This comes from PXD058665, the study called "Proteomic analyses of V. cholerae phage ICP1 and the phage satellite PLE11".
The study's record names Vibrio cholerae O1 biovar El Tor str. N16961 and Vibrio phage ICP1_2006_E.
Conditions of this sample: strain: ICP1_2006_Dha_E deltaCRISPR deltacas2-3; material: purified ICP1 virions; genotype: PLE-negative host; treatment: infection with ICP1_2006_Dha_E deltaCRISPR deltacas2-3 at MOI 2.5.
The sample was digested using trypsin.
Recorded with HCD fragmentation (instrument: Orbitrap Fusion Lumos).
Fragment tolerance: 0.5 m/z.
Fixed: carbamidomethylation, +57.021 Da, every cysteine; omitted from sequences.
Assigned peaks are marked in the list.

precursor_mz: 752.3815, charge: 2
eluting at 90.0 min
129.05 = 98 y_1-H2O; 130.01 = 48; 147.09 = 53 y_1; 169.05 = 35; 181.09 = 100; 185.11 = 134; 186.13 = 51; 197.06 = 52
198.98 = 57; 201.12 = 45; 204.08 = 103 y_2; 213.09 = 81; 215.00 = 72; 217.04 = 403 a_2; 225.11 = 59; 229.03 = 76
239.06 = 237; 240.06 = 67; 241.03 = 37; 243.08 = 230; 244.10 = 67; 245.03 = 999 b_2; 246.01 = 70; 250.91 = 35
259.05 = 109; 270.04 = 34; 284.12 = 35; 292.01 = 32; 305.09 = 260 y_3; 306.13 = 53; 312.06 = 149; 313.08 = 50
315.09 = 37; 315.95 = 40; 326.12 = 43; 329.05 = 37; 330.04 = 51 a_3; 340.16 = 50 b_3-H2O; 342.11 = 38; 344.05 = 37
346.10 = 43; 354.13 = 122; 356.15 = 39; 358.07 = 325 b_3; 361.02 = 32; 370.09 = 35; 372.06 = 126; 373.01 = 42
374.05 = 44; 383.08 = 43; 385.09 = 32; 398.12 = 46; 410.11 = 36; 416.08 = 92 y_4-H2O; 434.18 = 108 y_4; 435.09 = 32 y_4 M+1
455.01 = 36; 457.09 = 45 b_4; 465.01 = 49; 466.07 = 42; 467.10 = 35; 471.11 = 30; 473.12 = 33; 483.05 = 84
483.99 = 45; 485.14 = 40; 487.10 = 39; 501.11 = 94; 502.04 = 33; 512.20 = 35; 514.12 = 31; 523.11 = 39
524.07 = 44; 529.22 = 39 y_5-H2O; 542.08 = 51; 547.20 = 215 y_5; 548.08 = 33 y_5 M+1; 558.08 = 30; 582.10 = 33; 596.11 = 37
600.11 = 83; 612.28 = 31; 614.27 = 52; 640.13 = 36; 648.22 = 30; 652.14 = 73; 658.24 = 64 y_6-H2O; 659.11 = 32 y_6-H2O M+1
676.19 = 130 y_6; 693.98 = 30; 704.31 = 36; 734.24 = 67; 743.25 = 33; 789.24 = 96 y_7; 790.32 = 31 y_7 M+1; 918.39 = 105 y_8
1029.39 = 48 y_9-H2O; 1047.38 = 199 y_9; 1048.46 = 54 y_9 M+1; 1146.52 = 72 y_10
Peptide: DELVEELELETGK (confident)
Modifications: none
Chemical formula: C64H106N14O27
Mass error: +8.8 ppm
Matched intensity: 47%
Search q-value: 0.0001
Precursor neutral mass: 1502.748 Da